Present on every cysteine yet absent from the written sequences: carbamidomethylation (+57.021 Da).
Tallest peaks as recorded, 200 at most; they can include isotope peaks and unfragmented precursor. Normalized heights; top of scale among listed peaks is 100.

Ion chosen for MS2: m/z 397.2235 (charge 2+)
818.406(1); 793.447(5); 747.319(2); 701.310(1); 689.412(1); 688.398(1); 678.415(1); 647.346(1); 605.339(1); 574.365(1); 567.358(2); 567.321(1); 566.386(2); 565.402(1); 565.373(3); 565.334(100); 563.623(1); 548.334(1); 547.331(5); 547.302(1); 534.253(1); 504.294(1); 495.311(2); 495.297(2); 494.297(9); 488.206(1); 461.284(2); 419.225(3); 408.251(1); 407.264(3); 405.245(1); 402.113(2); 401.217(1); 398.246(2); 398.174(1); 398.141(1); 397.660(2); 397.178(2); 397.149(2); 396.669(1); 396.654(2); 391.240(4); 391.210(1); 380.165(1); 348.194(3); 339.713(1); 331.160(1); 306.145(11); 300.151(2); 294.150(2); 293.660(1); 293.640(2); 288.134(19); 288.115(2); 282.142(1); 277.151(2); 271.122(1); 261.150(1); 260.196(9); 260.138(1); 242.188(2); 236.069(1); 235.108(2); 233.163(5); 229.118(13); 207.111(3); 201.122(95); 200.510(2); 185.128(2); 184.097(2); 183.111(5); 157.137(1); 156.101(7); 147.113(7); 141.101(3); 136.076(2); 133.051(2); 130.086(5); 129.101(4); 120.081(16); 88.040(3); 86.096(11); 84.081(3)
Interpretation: DIASFIK
P(correct): 45%
Other candidates: DLASFIK (45%)
The I/L forms fit the peaks equally well.
Marked peaks, assuming the first:
  84.081 K-NH3 immonium
  86.096 L/I immonium
  88.040 a1
  120.081 F immonium
  129.101 y1-H2O
  130.086 y1-NH3
  147.113 y1
  185.128 IA internal
  201.122 a2
  207.111 SF-CO internal
  229.118 b2
  235.108 SF internal
  242.188 y2-H2O
  260.196 y2
  282.142 b3-H2O
  288.134 ASF-H2O internal
  306.145 ASF internal
  339.713 y6²⁺
  348.194 SFI internal
  407.264 y3
  419.225 IASF internal
  494.297 y4
  495.297 y4 iso1
  534.253 b5
  565.334 y5
  678.415 y6
  793.447 p

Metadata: The specimen is from Schistosoma haematobium. The sample: run type: fraction series; strain: Egyptian strain; extract: OFFGEL fraction, trypsin digest; fraction: 9. The protease here was trypsin. Analysis was carried out on TripleTOF 5600.